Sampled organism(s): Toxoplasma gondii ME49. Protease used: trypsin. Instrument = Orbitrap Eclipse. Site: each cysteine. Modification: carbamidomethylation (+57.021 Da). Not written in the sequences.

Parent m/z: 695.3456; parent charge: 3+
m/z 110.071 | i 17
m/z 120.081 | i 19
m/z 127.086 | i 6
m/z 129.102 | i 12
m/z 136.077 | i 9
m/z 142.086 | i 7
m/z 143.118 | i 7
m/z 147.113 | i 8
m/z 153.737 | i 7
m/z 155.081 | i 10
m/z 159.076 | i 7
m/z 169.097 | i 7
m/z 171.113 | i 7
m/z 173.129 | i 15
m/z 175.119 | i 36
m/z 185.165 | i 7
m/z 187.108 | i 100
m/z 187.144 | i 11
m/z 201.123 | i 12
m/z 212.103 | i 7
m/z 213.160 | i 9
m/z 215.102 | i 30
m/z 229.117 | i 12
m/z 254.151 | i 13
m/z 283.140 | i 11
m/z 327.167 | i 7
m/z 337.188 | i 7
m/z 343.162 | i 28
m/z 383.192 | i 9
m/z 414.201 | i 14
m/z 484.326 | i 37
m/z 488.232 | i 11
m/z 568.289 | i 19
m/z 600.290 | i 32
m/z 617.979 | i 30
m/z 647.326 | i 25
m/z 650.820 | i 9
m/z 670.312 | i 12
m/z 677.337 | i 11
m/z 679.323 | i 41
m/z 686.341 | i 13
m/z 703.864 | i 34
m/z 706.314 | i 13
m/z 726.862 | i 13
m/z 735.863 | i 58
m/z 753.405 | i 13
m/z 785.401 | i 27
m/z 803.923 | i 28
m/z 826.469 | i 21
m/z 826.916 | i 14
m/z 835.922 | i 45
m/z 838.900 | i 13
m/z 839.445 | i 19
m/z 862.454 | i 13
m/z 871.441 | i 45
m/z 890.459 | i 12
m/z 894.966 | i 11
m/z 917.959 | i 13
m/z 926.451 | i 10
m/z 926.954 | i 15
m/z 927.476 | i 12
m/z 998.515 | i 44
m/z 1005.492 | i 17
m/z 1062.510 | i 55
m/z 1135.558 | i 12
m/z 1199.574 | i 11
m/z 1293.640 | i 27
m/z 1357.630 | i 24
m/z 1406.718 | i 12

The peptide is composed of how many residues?
It has 19 residues.

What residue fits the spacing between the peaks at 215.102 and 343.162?
It works out to 128.060, which fits glutamine (Q) (residue mass 128.059).

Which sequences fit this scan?
- DVQATVIGTHGDCM(+15.99)VPLVR [very strong]

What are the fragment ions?
187.108  a2+
735.863  y13++
1062.510  y9+
871.441  y16++
835.922  y15++
998.515  y9-CH4SO+
679.323  y12++
484.326  y4+
175.119  y1+
703.864  y13-CH4SO++
600.290  y10++
215.102  b2+
343.162  b3+
803.923  y15-CH4SO++
1293.640  y12-CH4SO+
785.401  y14++
647.326  y12-CH4SO++
1357.630  y12+
568.289  y10-CH4SO++
839.445  y16-CH4SO++
1005.492  y8+
110.071  H immonium
173.129  int. TV-CO
926.954  y17-NH3++
826.916  y15-H2O++
414.201  b4+
726.862  y13-H2O++
753.405  y14-CH4SO++
201.123  int. TV
890.459  y7+
670.312  y12-H2O++
1406.718  y13-CH4SO+
1199.574  y10+
213.160  int. VI
650.820  y11++
185.165  int. VI-CO
159.076  int. GT
143.118  int. IG-CO
171.113  int. IG

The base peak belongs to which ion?
m/z 187.108 represents a2+, namely the first 2 residues (DV), charge 1+, minus CO.

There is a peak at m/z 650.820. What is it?
m/z 650.820 is y11++: the last 11 residues (THGDCMVPLVR), charge 2+.

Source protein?
L-lactate dehydrogenase (LDH1, A0A125YWC9), residues 179 to 197.